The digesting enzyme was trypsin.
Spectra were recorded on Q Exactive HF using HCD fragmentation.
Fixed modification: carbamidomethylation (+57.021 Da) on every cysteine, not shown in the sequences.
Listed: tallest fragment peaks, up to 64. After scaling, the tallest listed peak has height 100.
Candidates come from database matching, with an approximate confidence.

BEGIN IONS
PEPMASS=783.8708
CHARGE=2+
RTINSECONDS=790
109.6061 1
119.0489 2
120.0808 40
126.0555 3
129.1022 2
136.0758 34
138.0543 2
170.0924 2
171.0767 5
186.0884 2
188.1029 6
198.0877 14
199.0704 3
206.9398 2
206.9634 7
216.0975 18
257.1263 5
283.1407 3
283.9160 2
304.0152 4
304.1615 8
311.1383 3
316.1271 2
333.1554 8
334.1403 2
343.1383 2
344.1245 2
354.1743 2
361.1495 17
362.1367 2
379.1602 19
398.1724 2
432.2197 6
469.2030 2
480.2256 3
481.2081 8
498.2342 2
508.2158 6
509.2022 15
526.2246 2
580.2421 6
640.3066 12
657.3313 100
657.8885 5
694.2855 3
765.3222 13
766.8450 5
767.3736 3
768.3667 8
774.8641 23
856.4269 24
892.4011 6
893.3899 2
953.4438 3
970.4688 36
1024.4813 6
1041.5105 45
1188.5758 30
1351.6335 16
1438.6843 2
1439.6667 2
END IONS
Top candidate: QSYFANAQPQQRE, 0.99
Modifications: none; Calculated mass: 1565.7223 Da; Mass error: +3.0 ppm; Backbone bonds with an ion: 8 of 12; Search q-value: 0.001; Measured neutral mass: 1565.727 Da
Peak annotations:
657.3313: y5
1041.5105: y9
120.0808: imm. F
970.4688: y8
136.0758: imm. Y
1188.5758: y10
856.4269: y7
774.8641: p-H2O++
379.1602: b3
216.0975: b2
361.1495: b3-H2O
1351.6335: y11
509.2022: b4-NH3
198.0877: b2-H2O
765.3222: b7-NH3
640.3066: y5-NH3
768.3667: y6-NH3
333.1554: int. FAN
304.1615: y2
508.2158: b4-H2O
1024.4813: y9-NH3
580.2421: b5-NH3
432.2197: y3
892.4011: b8-H2O
188.1029: a2
257.1263: int. QQ
311.1383: int. YF
694.2855: b6-NH3
199.0704: b2-NH3
767.3736: y6-H2O
953.4438: y8-NH3
354.1743: int. QPQ
526.2246: b4
362.1367: b3-NH3
498.2342: a4
186.0884: int. AN
398.1724: int. SYF